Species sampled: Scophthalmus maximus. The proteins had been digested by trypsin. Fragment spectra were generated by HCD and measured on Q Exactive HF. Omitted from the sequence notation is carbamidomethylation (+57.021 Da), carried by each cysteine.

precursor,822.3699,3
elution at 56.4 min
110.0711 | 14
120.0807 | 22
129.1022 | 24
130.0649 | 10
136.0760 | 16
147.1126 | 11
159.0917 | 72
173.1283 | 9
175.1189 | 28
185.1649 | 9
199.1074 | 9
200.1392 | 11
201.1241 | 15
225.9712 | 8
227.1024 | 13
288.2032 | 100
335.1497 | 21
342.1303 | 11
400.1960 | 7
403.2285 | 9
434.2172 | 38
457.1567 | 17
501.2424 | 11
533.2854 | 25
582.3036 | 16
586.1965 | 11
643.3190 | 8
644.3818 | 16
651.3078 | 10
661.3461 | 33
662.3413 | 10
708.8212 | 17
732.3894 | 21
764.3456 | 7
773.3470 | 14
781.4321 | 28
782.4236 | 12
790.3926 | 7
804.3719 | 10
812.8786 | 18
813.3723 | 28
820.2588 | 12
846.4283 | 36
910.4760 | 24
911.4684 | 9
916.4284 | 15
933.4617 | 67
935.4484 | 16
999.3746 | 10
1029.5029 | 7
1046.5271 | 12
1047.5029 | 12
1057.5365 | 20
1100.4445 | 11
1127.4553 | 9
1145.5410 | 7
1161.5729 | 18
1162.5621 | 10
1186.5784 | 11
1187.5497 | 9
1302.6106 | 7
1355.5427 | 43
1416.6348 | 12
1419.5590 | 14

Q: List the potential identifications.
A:
1. GVWGTVCDDQWDISNAQVVCR | 99%

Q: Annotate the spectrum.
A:
mz,ion
175.1189,y1 +R
335.1497,y2 +C
434.2172,y3 +V
533.2854,y4 +V
661.3461,y5 +Q
732.3894,y6 +A
846.4283,y7 +N
933.4617,y8 +S
1046.5271,y9 +I
1161.5729,y10 +D
400.1960,b4
501.2424,b5 +T
1419.5590,b12
916.4284,y8-NH3
1029.5029,y9-NH3
582.3036,b6-H2O
1100.4445,b10-H2O
129.1022,a2
173.1283,TV-CO internal
201.1241,TV internal
159.0917,W immonium

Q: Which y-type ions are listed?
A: y1, y2, y3, y4, y5, y6, y7, y8, y9 and y10.